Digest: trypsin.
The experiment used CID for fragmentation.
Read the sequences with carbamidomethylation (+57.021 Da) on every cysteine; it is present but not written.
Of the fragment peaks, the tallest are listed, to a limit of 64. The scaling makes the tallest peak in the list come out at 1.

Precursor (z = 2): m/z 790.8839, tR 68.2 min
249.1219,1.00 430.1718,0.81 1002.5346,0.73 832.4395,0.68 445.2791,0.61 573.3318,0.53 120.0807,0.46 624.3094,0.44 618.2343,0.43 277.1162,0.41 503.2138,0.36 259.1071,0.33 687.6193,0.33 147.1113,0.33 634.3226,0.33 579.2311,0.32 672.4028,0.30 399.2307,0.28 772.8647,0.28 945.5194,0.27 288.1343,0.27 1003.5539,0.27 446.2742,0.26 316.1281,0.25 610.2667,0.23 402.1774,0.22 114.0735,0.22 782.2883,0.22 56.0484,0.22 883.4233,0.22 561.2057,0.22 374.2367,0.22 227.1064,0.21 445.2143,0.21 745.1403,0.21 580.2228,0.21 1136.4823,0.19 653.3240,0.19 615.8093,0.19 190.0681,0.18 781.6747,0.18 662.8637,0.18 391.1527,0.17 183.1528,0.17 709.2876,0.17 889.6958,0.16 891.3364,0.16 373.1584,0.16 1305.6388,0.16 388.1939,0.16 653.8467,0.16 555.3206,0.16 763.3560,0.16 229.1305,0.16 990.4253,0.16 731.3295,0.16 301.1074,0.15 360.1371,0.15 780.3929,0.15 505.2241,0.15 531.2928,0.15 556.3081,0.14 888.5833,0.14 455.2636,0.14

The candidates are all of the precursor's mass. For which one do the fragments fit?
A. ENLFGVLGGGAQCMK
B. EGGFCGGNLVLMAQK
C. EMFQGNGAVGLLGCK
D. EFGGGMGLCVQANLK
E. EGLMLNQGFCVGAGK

Option D. Per candidate, the matched b and y ions number 1 for A, 1 for B, 1 for C, 12 for D and 1 for E.

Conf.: near certain
Fragment assignments:
ion	m/z
a2	249.1219
b5-H2O	430.1718
y9	1002.5346
y7	832.4395
y4	445.2791
y5	573.3318
immonium F	120.0807
y12(2+)	624.3094
b7-H2O	618.2343
b2	277.1162
b2-H2O	259.1071
y1	147.1113
b6	579.2311
y6	672.4028
y8	945.5194
b3-H2O	316.1281
b6-H2O	561.2057
y3	374.2367
b11	1136.4823
y12-NH3(2+)	615.8093
b9-H2O	891.3364
b10-H2O	990.4253
b8-H2O	731.3295
y5-NH3	556.3081